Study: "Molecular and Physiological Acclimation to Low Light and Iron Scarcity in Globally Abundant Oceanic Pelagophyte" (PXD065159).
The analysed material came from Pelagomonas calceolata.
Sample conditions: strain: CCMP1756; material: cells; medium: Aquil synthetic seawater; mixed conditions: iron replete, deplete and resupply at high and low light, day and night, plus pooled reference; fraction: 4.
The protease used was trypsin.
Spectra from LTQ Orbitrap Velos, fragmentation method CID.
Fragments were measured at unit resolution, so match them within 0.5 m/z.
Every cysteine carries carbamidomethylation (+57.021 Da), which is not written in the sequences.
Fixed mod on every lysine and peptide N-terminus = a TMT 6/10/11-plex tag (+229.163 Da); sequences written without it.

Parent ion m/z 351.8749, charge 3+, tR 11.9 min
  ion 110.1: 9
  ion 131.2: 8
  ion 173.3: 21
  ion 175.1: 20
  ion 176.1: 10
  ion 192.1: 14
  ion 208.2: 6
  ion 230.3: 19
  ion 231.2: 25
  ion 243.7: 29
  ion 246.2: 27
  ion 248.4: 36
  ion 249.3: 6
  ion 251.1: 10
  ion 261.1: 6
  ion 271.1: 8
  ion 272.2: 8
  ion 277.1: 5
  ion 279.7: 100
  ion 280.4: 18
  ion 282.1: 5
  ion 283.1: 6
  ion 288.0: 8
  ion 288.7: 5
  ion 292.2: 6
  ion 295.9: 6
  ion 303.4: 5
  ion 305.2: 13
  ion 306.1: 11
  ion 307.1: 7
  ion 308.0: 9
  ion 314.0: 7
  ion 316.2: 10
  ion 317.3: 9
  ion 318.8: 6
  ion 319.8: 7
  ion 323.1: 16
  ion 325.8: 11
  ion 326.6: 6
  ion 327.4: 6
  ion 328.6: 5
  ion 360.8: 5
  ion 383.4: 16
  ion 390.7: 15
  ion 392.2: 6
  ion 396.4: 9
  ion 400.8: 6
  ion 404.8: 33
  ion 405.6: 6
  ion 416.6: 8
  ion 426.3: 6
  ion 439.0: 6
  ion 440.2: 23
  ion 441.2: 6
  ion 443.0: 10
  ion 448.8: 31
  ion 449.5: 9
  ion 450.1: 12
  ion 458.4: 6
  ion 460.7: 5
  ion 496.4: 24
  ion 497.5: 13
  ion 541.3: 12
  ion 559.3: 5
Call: RGDLHAR
Confidence: 0.98
Modifications: only the fixed ones; Mass error: -1.3 ppm; Cleavages seen: 4 of 6; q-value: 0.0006; Protein: 50S ribosomal protein L17 (PCAL00307_LOCUS22425, A0A7S4A8H1); Taxon: Pelagomonas calceolata; Stretches of unproven order: R1-D3
Assignments: 110.1 is imm(H) | 175.1 is y1 | 246.2 is y2 | 248.4 is y4 2+ | 279.7 is b3 2+ | 383.4 is y3 | 404.8 is b5 2+ | 440.2 is b6 2+ | 496.4 is y4 | 541.3 is b3-NH3